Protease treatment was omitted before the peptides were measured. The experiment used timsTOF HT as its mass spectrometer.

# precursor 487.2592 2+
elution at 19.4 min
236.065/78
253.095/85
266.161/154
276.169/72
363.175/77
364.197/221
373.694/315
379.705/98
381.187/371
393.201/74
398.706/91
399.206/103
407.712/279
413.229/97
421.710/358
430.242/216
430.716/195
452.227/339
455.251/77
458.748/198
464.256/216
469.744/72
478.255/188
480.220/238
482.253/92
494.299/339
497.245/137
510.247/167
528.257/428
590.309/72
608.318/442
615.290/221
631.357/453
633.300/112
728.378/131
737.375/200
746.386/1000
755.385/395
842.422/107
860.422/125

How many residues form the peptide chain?
A total of 9 residues.

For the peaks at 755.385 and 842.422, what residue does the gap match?
The gap is 87.037, which matches serine (S), residue mass 87.032.

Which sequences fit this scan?
1) GGIDHKFSL | very strong, 99%

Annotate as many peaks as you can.
746.386: y(6), 631.357: y(5), 608.318: b(6), 528.257: DHKF internal, 755.385: b(7), 381.187: DHK internal, 421.710: b(8)^2, 494.299: y(4), 452.227: a(5), 373.694: y(6)^2, 480.220: b(5), 430.242: y(7)^2, 737.375: b(7)-H2O, 458.748: y(8)^2, 478.255: precursor-H2O^2, 266.161: HK internal, 728.378: y(6)-H2O, 842.422: b(8), 413.229: HKF internal, 253.095: DH internal, 276.169: KF internal, 590.309: b(6)-H2O

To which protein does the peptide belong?
Apolipoprotein B-100 (Apob, E9Q414), residues 3470 to 3478.

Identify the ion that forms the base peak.
m/z: 746.386 | Ion: y(6) | Description: the last 6 residues (DHKFSL), charge 1+

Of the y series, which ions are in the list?
y4, y5, y6, y7 and y8.

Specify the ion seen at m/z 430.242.
m/z 430.242 corresponds to y(7)^2, i.e. the last 7 residues (IDHKFSL), charge 2+.